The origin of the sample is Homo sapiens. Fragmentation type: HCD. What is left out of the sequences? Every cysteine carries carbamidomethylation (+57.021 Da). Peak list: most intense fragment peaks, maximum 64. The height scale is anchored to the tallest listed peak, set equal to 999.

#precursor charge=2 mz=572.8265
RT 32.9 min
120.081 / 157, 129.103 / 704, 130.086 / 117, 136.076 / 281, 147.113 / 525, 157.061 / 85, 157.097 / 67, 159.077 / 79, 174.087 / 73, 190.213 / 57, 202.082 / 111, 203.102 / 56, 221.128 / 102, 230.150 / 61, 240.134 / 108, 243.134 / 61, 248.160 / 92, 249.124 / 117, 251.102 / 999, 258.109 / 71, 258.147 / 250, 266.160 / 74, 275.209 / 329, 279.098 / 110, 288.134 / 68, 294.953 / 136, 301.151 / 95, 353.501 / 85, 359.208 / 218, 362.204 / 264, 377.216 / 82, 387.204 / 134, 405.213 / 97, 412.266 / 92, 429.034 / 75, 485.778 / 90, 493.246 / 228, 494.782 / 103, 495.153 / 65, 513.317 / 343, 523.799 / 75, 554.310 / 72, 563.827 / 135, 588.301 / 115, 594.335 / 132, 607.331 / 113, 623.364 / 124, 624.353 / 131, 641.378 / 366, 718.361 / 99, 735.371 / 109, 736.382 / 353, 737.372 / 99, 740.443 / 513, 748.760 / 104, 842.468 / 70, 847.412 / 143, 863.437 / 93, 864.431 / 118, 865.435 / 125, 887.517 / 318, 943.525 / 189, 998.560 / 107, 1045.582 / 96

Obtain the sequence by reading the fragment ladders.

Precursor m/z 572.8265 at 2+ works out to 1143.638 Da neutral mass.

Stepping through the y ions from the C-terminus, beginning from water plus a proton (19.018):
y1 147.113: +128.095 = K
y2 275.209: +128.096 = K
y3 412.266: +137.057 = H
y4 513.317: +101.051 = T
y5 641.378: +128.061 = Q
y6 740.443: +99.065 = V
y7 887.517: +147.074 = F
y9 1045.582: +158.065 = a mass that would fit A + S, or G + T
Subtracting the last y ion from MH+: 99.06 = V

The b-ion series, read from the N-terminus, with a start of 1.007 (one proton):
b ion 157.097: +156.090 = a mass that would fit R, or G + V
b ion 258.147: +101.050 = T
b ion 405.213: +147.066 = F
b ion 998.560: +593.347 = a stretch of undetermined residues
MH+ less water exceeds the last b ion by 128.08, corresponding to K

Given the precursor mass, the b ion at 157.097 and the y ion at 1045.582 break bonds that are 57.03 apart: G

Match: VGTFVQTHKK, calculated mass 1143.640 Da.

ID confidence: very strong
Ion assignments:
- 120.081: imm(F)
- 129.103: a2
- 130.086: y1-NH3
- 147.113: y1
- 157.097: b2
- 159.077: GT internal
- 221.128: TF-CO internal
- 230.150: a3
- 240.134: b3-H2O
- 249.124: TF internal
- 258.147: b3
- 266.160: HK internal
- 275.209: y2
- 362.204: y6-NH3^2+
- 387.204: b4-H2O
- 405.213: b4
- 412.266: y3
- 485.778: y8-H2O^2+
- 494.782: y8^2+
- 513.317: y4
- 563.827: parent-H2O^2+
- 623.364: y5-H2O
- 624.353: y5-NH3
- 641.378: y5
- 740.443: y6
- 887.517: y7
- 998.560: b9
- 1045.582: y9